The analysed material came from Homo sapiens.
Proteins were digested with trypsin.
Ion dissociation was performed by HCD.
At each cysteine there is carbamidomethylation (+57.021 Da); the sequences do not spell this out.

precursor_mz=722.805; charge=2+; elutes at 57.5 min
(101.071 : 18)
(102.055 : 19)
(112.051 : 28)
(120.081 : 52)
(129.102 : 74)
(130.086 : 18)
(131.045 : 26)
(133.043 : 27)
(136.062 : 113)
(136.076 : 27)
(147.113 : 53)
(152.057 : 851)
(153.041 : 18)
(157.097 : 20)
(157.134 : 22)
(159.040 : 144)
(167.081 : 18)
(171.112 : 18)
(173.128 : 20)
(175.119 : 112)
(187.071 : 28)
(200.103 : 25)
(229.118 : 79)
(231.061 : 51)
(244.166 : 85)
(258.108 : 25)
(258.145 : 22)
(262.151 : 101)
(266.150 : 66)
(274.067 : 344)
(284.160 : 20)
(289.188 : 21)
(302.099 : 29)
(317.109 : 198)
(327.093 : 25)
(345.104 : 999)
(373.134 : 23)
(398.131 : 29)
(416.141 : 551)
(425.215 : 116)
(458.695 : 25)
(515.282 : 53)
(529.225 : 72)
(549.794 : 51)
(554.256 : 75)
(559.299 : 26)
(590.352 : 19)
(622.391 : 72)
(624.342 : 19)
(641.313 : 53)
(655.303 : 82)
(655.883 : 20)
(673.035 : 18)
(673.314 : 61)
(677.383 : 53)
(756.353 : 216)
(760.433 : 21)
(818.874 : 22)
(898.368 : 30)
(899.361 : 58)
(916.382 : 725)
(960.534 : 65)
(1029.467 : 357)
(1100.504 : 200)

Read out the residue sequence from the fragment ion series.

With a charge of 2+, the precursor at m/z 722.805 amounts to 1443.595 Da as a neutral molecule.

From a start of water plus a proton (19.018), the y ions read from the C-terminal end:
y1 175.119: +156.101 = R
y2 262.151: +87.032 = S
y3 425.215: +163.064 = Y
y4 554.256: +129.041 = E
y5 655.303: +101.047 = T
y6 756.353: +101.050 = T
y7 916.382: +160.029 = C(+57.02)
y8 1029.467: +113.085 = L/I
y9 1100.504: +71.037 = A
Step from the last y ion to MH+: 344.10 = residues left unassigned

b ladder (N-terminus first), start = proton (1.007):
b1 159.040: +158.033 = D with the terminal +43.01
b2 274.067: +115.027 = D
b3 345.104: +71.037 = A
b4 416.141: +71.037 = A
b5 529.225: +113.084 = L/I

The peptide [Carbamyl]-DDAAICTTEYSR is the match, with a theoretical mass of 1443.594 Da. Note that the steps do not separate L from I.

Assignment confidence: 0.99
Annotation:
* 102.06 = immonium E
* 131.05 = a1
* 133.04 = immonium C(cam)
* 136.08 = immonium Y
* 159.04 = b1
* 175.12 = y1
* 187.07 = DA internal
* 258.11 = DAA internal
* 262.15 = y2
* 274.07 = b2
* 317.11 = a3
* 327.09 = b3-H2O
* 345.10 = b3
* 398.13 = b4-H2O
* 416.14 = b4
* 425.22 = y3
* 458.70 = y7++
* 529.23 = b5
* 554.26 = y4
* 655.30 = y5
* 756.35 = y6
* 898.37 = y7-H2O
* 899.36 = y7-NH3
* 916.38 = y7
* 1029.47 = y8
* 1100.50 = y9